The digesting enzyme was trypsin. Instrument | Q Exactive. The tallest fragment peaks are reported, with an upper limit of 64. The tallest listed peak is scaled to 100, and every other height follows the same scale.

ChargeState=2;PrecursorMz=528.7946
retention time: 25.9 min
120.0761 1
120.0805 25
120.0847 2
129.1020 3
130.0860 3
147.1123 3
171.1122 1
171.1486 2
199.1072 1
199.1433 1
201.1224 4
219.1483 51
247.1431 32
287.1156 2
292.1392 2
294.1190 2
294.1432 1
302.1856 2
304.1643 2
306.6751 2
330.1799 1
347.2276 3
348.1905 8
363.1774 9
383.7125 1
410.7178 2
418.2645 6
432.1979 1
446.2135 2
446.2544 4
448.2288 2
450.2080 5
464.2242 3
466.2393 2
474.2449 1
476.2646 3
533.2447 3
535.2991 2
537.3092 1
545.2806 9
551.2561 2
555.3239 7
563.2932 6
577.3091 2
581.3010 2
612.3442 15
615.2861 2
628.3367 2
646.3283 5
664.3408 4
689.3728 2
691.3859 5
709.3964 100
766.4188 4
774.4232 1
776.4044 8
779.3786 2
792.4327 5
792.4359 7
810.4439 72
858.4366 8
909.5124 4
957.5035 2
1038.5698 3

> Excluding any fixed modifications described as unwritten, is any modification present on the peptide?
No, nothing to report.

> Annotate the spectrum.
mz,ion
120.0805,F immonium
129.1020,y1-H2O
130.0860,y1-NH3
147.1123,y1
171.1122,int(TP-CO)
199.1072,int(TP)
201.1224,int(VT)
219.1483,a2
247.1431,b2
292.1392,int(PGH)
306.6751,y6^2
330.1799,b3-H2O
347.2276,y3
348.1905,b3
363.1774,int(PGHA)
418.2645,y4
446.2544,y9-H2O^2
450.2080,int(PGHAS)
537.3092,y5-H2O
555.3239,y5
563.2932,int(PGHASI)
612.3442,y6
691.3859,y7-H2O
709.3964,y7
779.3786,b8-H2O
792.4359,y8-H2O
810.4439,y8
909.5124,y9

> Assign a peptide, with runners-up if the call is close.
FVTPGHASIK - confident, 99%

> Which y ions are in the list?
y1, y3, y4, y5, y6, y7, y8 and y9.

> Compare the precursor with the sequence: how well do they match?
m/z (calc) = 528.7955; error = -1.6 ppm.

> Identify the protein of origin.
Extracellular matrix protein-binding protein emp (emp, P0C6P1), residues 218 to 227 (shared; other genes: 4).